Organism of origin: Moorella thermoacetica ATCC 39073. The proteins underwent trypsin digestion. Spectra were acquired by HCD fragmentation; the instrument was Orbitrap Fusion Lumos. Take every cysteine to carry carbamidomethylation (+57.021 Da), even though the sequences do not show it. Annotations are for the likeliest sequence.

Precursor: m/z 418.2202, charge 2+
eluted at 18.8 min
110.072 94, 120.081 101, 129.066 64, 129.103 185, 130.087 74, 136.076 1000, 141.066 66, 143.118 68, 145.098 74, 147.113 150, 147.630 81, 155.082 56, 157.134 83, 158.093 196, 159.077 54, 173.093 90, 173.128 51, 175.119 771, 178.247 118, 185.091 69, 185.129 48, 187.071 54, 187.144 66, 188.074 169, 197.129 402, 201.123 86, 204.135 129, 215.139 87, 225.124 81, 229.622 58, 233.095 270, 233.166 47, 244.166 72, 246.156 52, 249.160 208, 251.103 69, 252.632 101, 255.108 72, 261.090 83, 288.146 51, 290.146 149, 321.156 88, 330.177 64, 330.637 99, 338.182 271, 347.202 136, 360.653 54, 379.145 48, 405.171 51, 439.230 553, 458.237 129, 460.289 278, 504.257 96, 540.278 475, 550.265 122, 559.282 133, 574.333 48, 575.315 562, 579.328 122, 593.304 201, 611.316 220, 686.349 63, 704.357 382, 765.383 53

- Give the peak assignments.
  {"y1": 175.119, "y2": 290.146, "y4": 458.237, "y4++": 229.622, "y5": 559.282, "y1-NH3": 158.093, "a2": 249.160, "immonium Y": 136.076}

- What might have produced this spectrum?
  YLTPADR (95%)
Likely also present: MEDITAR, 2+, precursor 418.20. Ions: y2 246.156, b2 261.090, y3 347.202, y4 460.289, y5 575.315, y6 704.357